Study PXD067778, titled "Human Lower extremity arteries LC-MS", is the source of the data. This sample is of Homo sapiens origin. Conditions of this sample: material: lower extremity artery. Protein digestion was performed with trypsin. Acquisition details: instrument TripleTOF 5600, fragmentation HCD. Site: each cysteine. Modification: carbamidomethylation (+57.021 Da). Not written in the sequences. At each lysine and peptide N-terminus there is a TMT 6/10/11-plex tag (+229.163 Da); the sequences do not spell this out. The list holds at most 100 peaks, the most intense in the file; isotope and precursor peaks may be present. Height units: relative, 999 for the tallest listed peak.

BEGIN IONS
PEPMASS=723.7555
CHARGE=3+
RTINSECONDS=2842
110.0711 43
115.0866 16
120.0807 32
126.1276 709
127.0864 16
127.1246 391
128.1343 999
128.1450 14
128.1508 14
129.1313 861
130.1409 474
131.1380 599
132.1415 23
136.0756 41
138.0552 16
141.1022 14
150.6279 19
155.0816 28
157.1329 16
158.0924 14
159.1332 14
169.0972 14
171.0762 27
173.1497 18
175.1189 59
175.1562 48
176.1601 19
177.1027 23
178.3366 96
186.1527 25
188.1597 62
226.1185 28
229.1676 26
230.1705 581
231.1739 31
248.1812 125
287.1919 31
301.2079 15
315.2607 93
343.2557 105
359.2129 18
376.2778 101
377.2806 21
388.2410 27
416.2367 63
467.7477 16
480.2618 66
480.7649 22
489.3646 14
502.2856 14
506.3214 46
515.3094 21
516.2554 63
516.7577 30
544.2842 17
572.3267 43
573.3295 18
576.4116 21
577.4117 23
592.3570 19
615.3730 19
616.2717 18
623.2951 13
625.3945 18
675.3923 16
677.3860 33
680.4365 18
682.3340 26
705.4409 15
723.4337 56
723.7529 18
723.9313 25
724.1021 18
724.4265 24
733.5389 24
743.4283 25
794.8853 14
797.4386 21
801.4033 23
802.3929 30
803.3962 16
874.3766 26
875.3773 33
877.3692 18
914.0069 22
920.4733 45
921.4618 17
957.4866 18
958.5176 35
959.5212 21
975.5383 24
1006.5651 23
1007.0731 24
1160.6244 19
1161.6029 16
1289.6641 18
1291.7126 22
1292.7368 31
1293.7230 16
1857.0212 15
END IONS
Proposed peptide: IYGNQDTSSQLKK
Estimated confidence: 0.99
Runners-up: -
Modified residues: only the fixed ones; Theoretical neutral mass: 2168.2410 Da; Mass error: +1.7 ppm; Matched intensity: 71%; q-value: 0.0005; Protein's organism: Homo sapiens; Neutral mass: 2168.245 Da; Stretches of unproven order: G3-N4, Q5-D6, T7-L11
Assignments: {"126.13": "reporter ion", "127.12": "reporter ion", "128.13": "reporter ion", "129.13": "reporter ion", "130.14": "reporter ion", "131.14": "reporter ion", "132.14": "reporter ion isotope", "136.08": "imm(Y)", "230.17": "tag ion", "231.17": "tag ion isotope", "315.26": "a1", "343.26": "b1", "376.28": "y1", "377.28": "y1 isotope", "506.32": "b2", "625.39": "y7++", "677.39": "b4", "733.54": "y2", "914.01": "y12++", "920.47": "b6"}
Likely also present: ANSLQISEK, charge 2, m/z 724.43; its peaks: b3 502.29, y3 592.36, b4 615.37, y4 705.44, b5 743.43